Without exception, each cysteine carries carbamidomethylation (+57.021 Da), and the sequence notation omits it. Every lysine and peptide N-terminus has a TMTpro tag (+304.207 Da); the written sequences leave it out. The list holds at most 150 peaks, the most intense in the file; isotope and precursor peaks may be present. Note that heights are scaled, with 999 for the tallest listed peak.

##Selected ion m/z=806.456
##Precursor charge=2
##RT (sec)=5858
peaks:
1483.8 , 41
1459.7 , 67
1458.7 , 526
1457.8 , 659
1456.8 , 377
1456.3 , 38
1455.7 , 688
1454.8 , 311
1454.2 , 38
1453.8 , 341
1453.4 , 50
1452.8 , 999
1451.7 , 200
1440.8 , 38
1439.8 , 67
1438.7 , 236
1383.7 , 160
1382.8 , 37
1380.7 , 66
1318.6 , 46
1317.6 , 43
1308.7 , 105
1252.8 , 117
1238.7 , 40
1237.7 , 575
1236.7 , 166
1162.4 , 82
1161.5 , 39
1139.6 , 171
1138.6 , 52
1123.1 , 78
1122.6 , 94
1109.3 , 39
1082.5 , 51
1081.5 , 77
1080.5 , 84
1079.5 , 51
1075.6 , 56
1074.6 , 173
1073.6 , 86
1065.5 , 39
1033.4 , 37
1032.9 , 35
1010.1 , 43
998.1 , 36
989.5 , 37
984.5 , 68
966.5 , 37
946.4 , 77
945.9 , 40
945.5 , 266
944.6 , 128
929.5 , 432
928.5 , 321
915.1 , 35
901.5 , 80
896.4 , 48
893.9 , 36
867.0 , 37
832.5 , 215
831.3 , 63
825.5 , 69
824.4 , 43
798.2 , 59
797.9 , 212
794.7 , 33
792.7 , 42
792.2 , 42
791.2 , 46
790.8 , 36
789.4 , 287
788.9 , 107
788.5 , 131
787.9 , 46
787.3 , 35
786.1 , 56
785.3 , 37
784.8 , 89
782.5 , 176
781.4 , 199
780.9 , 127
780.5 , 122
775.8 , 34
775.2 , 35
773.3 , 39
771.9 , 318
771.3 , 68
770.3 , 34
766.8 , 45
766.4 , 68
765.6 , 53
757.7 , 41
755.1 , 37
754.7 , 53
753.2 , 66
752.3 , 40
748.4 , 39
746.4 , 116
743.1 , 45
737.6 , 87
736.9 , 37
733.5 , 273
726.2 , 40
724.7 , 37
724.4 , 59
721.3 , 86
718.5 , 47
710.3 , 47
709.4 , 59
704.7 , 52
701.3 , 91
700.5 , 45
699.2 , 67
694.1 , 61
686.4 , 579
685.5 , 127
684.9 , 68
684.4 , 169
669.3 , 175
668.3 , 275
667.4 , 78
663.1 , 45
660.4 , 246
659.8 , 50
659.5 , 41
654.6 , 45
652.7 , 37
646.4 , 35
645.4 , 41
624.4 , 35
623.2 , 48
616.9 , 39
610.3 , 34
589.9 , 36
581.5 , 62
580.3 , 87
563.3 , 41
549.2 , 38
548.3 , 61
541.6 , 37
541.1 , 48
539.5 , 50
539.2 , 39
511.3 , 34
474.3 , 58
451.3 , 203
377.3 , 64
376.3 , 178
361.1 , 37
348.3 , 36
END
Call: AYELFPILGER
Estimated confidence: probable
Chemical formula: C70[13C]7H119N15[15N]2O20
Theoretical neutral mass: 1610.8993 Da
Matched intensity: 11%
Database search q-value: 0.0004
Measured neutral mass: 1610.897 Da
Residues whose order the peaks leave open: P6-I7, E10-R11
Labelled peaks:
- 361.1: y3 +GER
- 474.3: y4 +L
- 684.4: y6 +PI
- 944.6: y8 +LF
- 1073.6: y9 +E
- 1236.7: y10 +Y
- 376.3: b1 +A
- 668.3: b3 +YE
- 781.4: b4 +L
- 928.5: b5 +F
- 1138.6: b7 +PI
- 1308.7: b9 +LG
- 348.3: a1
- 511.3: a2
- 377.3: b1 isotope

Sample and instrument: Sample source (organism): Streptomyces formicae. Experimental condition: material: whole-cell biomass; medium: SFM agar; time: 5 days growth. The peptides come from proteins digested with trypsin. Instrument = Orbitrap Eclipse; fragmentation = CID. Expect fragment mass errors of up to 0.5 m/z.